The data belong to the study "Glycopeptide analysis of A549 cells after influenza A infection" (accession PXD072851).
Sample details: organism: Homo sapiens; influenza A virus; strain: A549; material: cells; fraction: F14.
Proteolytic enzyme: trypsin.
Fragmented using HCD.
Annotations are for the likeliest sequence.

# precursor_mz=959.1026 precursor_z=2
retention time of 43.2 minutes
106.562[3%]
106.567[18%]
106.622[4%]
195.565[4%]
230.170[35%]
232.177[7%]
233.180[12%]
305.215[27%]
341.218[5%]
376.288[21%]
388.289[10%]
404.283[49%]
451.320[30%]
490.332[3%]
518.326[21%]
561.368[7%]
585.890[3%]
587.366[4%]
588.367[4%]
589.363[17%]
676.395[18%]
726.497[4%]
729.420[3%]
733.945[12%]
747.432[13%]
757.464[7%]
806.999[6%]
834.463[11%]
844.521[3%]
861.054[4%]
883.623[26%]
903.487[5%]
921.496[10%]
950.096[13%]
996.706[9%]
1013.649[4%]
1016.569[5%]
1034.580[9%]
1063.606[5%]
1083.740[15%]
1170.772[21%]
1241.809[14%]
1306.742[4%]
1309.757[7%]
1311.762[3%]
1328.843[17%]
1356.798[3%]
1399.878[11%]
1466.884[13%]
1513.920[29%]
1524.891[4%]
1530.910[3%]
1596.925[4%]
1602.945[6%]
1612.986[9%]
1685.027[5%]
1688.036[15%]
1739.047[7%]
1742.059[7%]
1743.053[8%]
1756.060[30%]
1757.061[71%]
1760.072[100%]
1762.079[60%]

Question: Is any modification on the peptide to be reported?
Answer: Yes (a TMTpro tag on the N-terminus, a TMTpro tag on K9 and a TMTpro tag on K10).

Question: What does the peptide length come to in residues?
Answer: A total of 10 residues.

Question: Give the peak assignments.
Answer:
451.320 → y1 +K[TMTpro]
883.623 → y2 +K[TMTpro]
996.706 → y3 +L
1083.740 → y4 +S
1170.772 → y5 +S
585.890 → y5^2
1241.809 → y6 +A
1328.843 → y7 +S
1399.878 → y8 +A
1513.920 → y9 +N
757.464 → y9^2
404.283 → b1 +[TMTpro]-V
518.326 → b2 +N
589.363 → b3 +A
676.395 → b4 +S
747.432 → b5 +A
834.463 → b6 +S
921.496 → b7 +S
1034.580 → b8 +L
1466.884 → b9 +K[TMTpro]
733.945 → b9^2
729.420 → b5-H2O
903.487 → b7-H2O
1016.569 → b8-H2O
376.288 → a1
490.332 → a2
561.368 → a3
950.096 → parent-H2O^2
305.215 → tag ion

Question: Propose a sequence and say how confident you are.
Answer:
  [TMTpro]-VNASASSLK[TMTpro]K[TMTpro] [secure]